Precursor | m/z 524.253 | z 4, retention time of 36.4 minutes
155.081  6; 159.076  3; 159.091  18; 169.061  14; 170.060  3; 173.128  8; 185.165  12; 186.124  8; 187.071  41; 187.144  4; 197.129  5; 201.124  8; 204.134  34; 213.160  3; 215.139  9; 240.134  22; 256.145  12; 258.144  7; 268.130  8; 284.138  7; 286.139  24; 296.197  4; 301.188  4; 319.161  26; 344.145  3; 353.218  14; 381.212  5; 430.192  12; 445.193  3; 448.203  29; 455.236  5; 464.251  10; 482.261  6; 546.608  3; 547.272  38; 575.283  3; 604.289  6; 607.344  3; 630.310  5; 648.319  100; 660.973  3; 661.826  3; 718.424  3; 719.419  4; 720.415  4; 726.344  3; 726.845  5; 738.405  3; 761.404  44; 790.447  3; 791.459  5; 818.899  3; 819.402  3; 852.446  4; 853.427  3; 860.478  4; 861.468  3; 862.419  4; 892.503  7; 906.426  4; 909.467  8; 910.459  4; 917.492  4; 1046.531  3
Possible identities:
- PWSSGKEFEHGNSGHRPGK: secure
PTMs: none
Chemical formula: C91H132N30O28
Share of listed intensity explained: 20%
Backbone bonds with an ion: 11 of 18
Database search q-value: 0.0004
Species: Cupriavidus metallidurans
Precursor neutral mass: 2092.983 Da
Cleavage: one end was not made by the enzyme
Order not shown by the fragments: P1-W2, G5-K6, F8-E9, S13-R16, G18-K19
Fragment ions:
imm. W: 159.091
y2-H2O+: 186.124
y2+: 204.134
a2+: 256.145
b2+: 284.138
y3+: 301.188
y9++: 455.236
y16+++: 575.283
y17+++: 604.289
y12++: 661.826
y13++: 726.344
y7+: 738.405
y15++: 818.899
y15++ isotope: 819.402
y8+: 852.446
y16-H2O++: 853.427
y16++: 862.419
y9+: 909.467
y10+: 1046.531

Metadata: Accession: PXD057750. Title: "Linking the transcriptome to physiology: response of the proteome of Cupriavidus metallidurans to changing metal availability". Species: Cupriavidus metallidurans CH34. Sample details: medium: Tris-buffered mineral salt medium with sodium gluconate. Proteins were cut into peptides with trypsin. The peptide ions were fragmented by HCD; the mass spectrometer was Orbitrap Exploris 480.